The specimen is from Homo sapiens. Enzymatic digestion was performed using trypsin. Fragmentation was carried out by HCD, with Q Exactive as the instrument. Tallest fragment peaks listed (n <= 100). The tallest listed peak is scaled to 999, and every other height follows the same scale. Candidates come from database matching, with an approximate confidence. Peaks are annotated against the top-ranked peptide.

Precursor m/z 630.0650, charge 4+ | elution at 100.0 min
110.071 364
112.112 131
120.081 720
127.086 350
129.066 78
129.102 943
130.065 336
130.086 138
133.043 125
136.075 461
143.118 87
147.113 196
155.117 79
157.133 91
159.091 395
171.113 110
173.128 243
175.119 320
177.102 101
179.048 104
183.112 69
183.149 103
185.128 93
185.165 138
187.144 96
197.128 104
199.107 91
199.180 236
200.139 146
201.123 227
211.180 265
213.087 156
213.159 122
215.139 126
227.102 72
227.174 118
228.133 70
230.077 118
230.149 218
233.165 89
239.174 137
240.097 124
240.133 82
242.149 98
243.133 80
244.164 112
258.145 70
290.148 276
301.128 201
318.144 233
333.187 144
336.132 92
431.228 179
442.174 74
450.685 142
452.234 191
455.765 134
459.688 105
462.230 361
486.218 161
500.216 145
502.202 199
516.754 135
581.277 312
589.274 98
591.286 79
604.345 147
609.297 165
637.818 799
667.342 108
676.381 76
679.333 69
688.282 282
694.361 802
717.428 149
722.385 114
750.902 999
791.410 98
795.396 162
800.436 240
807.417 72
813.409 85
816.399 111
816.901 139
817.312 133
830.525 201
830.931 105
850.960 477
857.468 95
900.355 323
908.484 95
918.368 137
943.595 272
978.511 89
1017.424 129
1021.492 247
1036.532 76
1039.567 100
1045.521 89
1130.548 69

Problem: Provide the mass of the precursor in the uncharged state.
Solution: From (m/z − 1.00728) × 4 we get 2516.231 Da.

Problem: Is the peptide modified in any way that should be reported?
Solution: Nope.

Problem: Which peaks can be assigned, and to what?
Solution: 110.071 Imm-H, 136.075 Imm-Y, 159.091 Imm-W, 173.128 internal-TV-CO, 175.119 y1, 183.112 internal-TV-H2O, 185.165 internal-VL-CO, 199.180 internal-LI-CO, 201.123 internal-TV, 213.159 internal-VL, 215.139 internal-LE-CO, 227.174 internal-LI, 243.133 internal-LE, 301.128 b2, 333.187 y3, 336.132 b5-NH3++, 450.685 b7-H2O++, 452.234 y8++, 459.688 b7++, 462.230 y4, 500.216 b8-H2O++, 502.202 b4, 516.754 y9++, 581.277 y10++, 637.818 y11++, 688.282 b5, 694.361 y12++, 750.902 y13++, 800.436 y14++, 850.960 y15++, 900.355 b7-H2O, 918.368 b7

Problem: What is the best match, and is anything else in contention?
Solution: HYSNWETVLILEELRGDEGTR
ID confidence: 0.99

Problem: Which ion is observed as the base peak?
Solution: mz=750.902; ion=y13++; description=the last 13 residues (LILEELRGDEGTR), charge 2+

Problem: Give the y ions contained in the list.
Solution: y1, y3, y4, y8, y9, y10, y11, y12, y13, y14 and y15.

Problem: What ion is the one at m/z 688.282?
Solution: Ion b5 is the peak at m/z 688.282: the first 5 residues (HYSNW), charge 1+.